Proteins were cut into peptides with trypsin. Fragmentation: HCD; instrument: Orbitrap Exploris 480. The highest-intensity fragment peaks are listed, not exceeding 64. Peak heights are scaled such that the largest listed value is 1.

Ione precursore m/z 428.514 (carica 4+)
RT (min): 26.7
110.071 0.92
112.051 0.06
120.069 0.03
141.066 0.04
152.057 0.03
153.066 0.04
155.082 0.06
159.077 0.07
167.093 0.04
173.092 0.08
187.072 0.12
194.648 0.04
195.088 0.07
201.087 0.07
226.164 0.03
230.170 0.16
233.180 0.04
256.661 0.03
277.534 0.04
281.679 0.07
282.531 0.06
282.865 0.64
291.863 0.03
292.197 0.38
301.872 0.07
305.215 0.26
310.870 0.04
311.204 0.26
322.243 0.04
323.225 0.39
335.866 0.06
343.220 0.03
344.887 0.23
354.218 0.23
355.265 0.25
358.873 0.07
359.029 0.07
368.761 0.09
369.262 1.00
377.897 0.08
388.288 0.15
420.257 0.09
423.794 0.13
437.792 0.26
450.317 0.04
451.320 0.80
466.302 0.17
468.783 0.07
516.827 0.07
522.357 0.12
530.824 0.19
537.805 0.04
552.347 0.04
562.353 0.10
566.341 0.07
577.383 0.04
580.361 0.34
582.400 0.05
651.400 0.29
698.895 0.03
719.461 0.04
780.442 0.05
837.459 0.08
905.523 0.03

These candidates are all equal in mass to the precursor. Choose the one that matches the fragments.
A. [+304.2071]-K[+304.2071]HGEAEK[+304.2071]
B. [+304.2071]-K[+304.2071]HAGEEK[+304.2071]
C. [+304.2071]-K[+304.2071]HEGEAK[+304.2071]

Answer A: [+304.2071]-K[+304.2071]HGEAEK[+304.2071]. Count of matched b and y ions: 15 for A, 9 for B and 10 for C.

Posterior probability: 99%
Marked peaks: y1 at 451.320, y1++ at 226.164, y2 at 580.361, y3 at 651.400, y4 at 780.442, y5 at 837.459, b1++ at 369.262, b2++ at 437.792, b2+++ at 292.197, b3++ at 466.302, b3+++ at 311.204, b4++ at 530.824, b4+++ at 354.218, b5++ at 566.341, b5+++ at 377.897, y2-H2O at 562.353, y2-H2O++ at 281.679, int. GE-CO at 159.077, int. HG-CO at 167.093, int. EA-CO at 173.092, int. GE at 187.072, int. HG at 195.088, int. EA at 201.087, Imm-H at 110.071, tag ion at 305.215